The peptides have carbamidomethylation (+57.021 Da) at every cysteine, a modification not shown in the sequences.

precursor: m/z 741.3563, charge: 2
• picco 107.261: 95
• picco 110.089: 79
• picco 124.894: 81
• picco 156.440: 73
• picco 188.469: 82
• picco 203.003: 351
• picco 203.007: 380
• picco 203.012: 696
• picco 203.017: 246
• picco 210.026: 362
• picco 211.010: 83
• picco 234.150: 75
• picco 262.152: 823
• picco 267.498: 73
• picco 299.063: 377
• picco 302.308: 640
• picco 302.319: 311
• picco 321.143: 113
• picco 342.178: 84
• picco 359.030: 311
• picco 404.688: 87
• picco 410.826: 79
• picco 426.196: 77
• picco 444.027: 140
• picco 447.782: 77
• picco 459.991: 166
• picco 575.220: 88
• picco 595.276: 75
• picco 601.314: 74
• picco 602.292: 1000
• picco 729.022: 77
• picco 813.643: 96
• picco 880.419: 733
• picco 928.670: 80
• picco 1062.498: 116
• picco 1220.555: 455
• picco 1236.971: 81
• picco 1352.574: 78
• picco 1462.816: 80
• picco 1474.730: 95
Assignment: EVPGPREDPQDSR, 60%
Observed mass: 1480.698 Da
Fragment ions: 262.152 [y2], 602.292 [y5], 880.419 [b8], 1220.555 [b11]

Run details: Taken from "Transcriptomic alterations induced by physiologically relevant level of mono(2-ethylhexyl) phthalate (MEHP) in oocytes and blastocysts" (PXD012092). Source species: Bos taurus. The sample: material: in vitro matured oocytes (pool of 200). The proteins had been digested by trypsin. The instrument in this experiment was Q Exactive.